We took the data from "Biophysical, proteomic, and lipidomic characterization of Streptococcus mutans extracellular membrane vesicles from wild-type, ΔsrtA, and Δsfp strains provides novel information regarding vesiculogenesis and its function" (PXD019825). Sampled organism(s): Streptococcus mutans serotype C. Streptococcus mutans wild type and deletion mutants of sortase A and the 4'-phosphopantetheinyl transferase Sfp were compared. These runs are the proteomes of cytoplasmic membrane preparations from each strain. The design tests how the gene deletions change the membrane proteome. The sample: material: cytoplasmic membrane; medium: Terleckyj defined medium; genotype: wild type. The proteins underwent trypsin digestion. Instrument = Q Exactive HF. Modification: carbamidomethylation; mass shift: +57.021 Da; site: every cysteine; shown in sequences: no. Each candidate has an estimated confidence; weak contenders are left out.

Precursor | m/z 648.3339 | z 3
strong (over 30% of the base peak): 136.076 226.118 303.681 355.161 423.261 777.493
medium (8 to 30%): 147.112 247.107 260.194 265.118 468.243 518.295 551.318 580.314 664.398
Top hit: EYTPQEISAM[Oxidation]ILQYLK (very likely, 90%)
PTMs: oxidation on M10
Formula: C88H139N19O28S
Calculated mass: 1941.9758 Da
Precursor error: +2.1 ppm
Share of listed intensity explained: 73%
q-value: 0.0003
From protein: Chaperone protein DnaK (dnaK, O06942)
Protein positions: 83-98
Species: Streptococcus mutans
Residues whose order the peaks leave open: E1-M10
Explained peaks: 136.08 [immonium Y]; 147.11 [y1]; 226.12 [internal PQ]; 260.19 [y2]; 265.12 [a2]; 355.16 [internal PQE]; 423.26 [y3]; 468.24 [internal PQEI]; 518.30 [internal ILQY]; 551.32 [y4]; 664.40 [y5]; 777.49 [y6]